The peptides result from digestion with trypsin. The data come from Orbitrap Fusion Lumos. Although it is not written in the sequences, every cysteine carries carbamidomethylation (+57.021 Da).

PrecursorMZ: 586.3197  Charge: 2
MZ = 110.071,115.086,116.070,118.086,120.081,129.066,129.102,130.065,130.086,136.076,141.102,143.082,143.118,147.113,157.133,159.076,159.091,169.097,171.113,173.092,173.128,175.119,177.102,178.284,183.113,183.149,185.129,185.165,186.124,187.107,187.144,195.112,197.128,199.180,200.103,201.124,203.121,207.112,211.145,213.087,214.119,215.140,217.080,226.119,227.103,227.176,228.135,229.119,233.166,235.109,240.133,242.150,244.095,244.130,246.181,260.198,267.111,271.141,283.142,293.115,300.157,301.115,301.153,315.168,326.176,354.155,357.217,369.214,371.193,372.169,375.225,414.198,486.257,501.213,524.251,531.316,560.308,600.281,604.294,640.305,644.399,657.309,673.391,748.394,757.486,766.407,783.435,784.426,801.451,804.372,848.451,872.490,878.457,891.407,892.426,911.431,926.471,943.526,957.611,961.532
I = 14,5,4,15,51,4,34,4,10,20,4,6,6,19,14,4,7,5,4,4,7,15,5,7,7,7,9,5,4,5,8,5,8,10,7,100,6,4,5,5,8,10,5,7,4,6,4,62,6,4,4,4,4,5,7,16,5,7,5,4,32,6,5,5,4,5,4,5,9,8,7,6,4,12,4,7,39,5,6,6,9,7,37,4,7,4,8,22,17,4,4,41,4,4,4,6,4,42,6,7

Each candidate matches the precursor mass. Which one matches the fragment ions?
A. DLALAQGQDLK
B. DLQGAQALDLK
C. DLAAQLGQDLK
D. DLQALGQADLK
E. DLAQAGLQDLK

Option C, DLAAQLGQDLK.

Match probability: 99%
Fragment annotation: 201.124 a2, 229.119 b2, 943.526 y9, 872.490 y8, 560.308 y5, 673.391 y6, 129.102 y1-18, 300.157 b3, 784.426 y7-17, 147.113 y1, 801.451 y7, 260.198 y2, 157.133 internal LA-28, 130.086 y1-17, 185.129 internal LA, 371.193 b4, 783.435 y7-18, 200.103 internal AQ, 375.225 y3, 271.141 internal AAQ, 301.115 internal GQD, 143.082 internal AA, 143.118 internal LG-28, 414.198 internal LGQD, 115.086 internal AA-28, 486.257 y4-17, 242.150 internal QL, 357.217 y3-18, 171.113 internal LG, 244.095 internal QD